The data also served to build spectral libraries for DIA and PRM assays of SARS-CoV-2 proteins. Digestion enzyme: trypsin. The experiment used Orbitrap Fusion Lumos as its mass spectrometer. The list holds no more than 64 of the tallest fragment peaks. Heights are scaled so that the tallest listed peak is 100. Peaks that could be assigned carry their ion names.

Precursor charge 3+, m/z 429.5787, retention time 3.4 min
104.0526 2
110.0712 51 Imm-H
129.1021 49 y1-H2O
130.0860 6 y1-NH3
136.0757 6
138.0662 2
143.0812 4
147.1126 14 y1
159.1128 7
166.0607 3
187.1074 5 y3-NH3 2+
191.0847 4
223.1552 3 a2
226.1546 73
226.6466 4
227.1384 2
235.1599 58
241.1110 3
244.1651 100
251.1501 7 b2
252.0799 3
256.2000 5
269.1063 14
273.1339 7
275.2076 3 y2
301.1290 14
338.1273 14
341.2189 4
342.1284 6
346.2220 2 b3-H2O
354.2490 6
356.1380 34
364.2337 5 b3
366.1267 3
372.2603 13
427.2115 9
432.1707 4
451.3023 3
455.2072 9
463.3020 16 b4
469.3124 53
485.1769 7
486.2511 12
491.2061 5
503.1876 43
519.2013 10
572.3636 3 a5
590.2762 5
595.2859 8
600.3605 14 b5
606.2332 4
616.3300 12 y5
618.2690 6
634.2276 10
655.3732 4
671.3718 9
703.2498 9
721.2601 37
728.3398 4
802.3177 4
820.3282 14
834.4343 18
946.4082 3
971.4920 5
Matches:
  HLLVHAPEDKK, 0.99
Modified residues: none
Explained intensity: 22%
Backbone bonds with an ion: 7 of 10
Observed mass: 1285.714 Da